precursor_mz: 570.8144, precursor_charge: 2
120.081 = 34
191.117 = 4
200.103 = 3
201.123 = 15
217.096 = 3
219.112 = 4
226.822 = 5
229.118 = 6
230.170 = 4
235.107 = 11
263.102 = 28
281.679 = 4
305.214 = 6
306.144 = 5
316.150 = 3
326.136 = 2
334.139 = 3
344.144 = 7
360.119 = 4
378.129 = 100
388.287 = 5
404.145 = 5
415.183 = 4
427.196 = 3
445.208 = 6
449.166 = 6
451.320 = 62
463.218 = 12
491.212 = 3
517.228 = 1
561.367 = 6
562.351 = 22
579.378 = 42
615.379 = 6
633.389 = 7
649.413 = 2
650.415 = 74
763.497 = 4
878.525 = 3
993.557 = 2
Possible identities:
#1 FDDIAQK[TMTpro] [99%]
PTMs: a TMTpro tag on K7
Molecular formula: C45[13C]7H82N10[15N]2O16
Calculated monoisotopic mass: 1139.6147 Da
Precursor error: -0.4 ppm
Cleavages seen: 6 of 6
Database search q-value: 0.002
Neutral mass: 1139.614 Da
Interpreted peaks: {"y1": 451.320, "y2": 579.378, "y3": 650.415, "y4": 763.497, "y5": 878.525, "y6": 993.557, "b2": 263.102, "b3": 378.129, "b4": 491.212, "y2-18": 561.367, "y2-17": 562.351, "y3-17": 633.389, "b3-18": 360.119, "a2": 235.107, "a4": 463.218, "int AQ": 200.103, "int DI-28": 201.123, "int DI": 229.118, "int DDI": 344.144, "int DDIA": 415.183, "imm(F)": 120.081, "whole tag": 305.214}

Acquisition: Proteins were digested with trypsin. Acquisition was done on Orbitrap Fusion Lumos.